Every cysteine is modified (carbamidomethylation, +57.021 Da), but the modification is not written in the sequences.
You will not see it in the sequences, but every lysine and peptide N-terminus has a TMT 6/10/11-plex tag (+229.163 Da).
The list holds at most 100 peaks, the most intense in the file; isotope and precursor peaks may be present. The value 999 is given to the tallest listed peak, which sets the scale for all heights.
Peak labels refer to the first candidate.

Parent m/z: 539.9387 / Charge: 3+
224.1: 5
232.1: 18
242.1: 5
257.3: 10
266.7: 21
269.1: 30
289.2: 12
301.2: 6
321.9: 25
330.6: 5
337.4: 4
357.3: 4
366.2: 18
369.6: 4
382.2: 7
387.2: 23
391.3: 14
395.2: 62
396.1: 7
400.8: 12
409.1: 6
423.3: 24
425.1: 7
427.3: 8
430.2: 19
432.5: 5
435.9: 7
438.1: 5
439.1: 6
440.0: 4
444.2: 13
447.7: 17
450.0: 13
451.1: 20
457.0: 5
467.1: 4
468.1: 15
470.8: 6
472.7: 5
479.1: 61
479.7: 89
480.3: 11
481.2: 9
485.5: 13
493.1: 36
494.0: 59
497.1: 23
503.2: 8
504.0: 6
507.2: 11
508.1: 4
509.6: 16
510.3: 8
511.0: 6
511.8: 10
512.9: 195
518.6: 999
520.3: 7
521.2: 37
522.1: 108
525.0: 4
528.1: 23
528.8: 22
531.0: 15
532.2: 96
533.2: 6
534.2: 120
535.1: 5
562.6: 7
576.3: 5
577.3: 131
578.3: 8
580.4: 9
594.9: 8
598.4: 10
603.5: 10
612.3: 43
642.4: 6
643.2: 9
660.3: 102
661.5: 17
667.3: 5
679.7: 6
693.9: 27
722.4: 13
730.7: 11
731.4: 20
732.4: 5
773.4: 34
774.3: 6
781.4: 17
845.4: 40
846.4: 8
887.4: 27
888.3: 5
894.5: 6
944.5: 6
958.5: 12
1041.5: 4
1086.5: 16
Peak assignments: 395.2 (y3 +YGR), 532.2 (y4 +H), 266.7 (y4++), 660.3 (y5 +Q), 773.4 (y6 +L), 387.2 (y6++), 887.4 (y7 +N), 521.2 (y9++ +PG), 577.3 (b3 +AEM[+15.9949]), 731.4 (b5 +PG), 845.4 (b6 +N), 423.3 (b6++), 479.7 (b7++ +L), 612.3 (b9++ +QH), 693.9 (b10++ +Y), 512.9 (y9-NH3++), 534.2 (precursor-H2O+++), 396.1 (y3 iso1), 533.2 (y4 iso1), 578.3 (b3 iso1), 661.5 (y5 iso1), 732.4 (b5 iso1), 774.3 (y6 iso1), 846.4 (b6 iso1), 888.3 (y7 iso1)
Ranking:
1) AEM[+15.9949]PGNLQHYGR (99%)
Modifications: oxidation on M3
Formula: C66[13C]4H109N20[15N]O21S
Calculated monoisotopic mass: 1616.7932 Da
Precursor error: +0.7 ppm
Intensity explained: 37%
Backbone bonds with an ion: 7 of 11
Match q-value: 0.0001
Source protein: Vacuolar fusion protein CCZ1 homolog (CCZ1, P86791)
Observed mass: 1616.794 Da

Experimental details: The sample material stems from Homo sapiens. Conditions of this sample: run type: fraction series; strain: Jurkat; material: cells; health: T-cell acute lymphoblastic leukemia cell line; time: 4 hours; tmt channels: vehicle (DMSO) x3, ALV1 1 µM, ALV2 1 µM; fraction: 6. The proteins were cleaved with trypsin. Spectra were acquired by CID fragmentation; the instrument was Orbitrap Fusion Lumos. Fragment tolerance: 0.5 m/z.